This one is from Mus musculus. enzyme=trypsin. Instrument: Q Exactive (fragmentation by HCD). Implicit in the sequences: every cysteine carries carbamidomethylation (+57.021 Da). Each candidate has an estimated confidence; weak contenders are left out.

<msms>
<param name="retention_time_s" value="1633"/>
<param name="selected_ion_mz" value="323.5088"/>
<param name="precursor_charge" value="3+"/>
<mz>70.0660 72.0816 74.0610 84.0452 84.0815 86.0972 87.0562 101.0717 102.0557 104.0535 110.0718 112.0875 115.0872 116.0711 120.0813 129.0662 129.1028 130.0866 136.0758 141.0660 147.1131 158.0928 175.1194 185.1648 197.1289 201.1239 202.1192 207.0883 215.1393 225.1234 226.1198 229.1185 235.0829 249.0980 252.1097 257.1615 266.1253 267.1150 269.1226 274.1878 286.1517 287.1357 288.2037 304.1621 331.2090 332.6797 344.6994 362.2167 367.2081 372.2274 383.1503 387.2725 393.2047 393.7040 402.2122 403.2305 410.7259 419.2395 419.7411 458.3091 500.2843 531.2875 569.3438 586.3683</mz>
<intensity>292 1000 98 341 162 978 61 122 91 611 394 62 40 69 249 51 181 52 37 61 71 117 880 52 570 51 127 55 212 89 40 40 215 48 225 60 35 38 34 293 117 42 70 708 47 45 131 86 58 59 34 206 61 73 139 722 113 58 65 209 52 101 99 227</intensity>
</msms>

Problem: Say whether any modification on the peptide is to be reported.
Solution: None to report.

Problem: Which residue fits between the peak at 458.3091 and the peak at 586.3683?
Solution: The separation is 128.0592, consistent with glutamine (Q) at residue mass 128.0586.

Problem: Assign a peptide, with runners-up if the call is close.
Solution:
#1 MNHQALVR 99%

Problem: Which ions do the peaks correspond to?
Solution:
  175.1194 y1
  274.1878 y2
  387.2725 y3
  458.3091 y4
  586.3683 y5
  362.2167 y6 2+
  419.2395 y7 2+
  383.1503 b3
  158.0928 y1-NH3
  257.1615 y2-NH3
  569.3438 y5-NH3
  410.7259 y7-NH3 2+
  252.1097 NH internal
  266.1253 HQ internal
  72.0816 V immonium
  84.0452 Q-NH3 immonium
  86.0972 L/I immonium
  87.0562 N immonium
  101.0717 Q immonium
  104.0535 M immonium
  110.0718 H immonium
  112.0875 R-NH3 immonium